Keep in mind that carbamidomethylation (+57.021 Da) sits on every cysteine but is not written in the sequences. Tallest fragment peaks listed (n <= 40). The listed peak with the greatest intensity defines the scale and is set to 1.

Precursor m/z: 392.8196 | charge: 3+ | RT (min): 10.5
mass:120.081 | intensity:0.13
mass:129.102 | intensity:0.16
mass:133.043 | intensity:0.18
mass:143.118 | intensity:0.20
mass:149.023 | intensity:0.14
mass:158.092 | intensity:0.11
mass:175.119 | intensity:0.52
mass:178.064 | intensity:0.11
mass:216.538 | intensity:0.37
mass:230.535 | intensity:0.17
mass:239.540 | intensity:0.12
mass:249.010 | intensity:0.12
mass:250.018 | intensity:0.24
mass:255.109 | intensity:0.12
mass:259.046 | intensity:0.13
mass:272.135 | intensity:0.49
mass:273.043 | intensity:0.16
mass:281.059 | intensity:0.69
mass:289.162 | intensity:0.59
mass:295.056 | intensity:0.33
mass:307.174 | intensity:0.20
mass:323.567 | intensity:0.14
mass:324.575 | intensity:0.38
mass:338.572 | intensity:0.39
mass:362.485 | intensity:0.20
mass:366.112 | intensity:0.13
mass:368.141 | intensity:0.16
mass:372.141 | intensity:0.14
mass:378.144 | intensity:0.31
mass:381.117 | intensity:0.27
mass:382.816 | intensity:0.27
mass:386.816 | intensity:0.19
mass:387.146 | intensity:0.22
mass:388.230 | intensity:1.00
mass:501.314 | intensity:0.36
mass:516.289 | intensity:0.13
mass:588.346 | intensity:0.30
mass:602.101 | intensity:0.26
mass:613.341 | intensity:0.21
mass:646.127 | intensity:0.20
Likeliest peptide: CCTESLVNR plus a calcium ion in place of two protons (+37.947 Da), site not determined - 90%
Observed mass: 1175.437 Da
Fragment assignments: 133.043 [a1+] | 158.092 [y1-NH3+] | 175.119 [y1+] | 272.135 [y2-NH3+] | 289.162 [y2+] | 386.816 [p-H2O+++] | 387.146 [p-NH3+++] | 388.230 [y3+] | 501.314 [y4+] | 588.346 [y5+]

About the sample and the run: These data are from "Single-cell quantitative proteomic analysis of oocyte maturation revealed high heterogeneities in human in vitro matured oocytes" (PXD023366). Sampled organism(s): Homo sapiens. The proteins had been digested by trypsin. Spectra were recorded on Q Exactive HF using HCD fragmentation.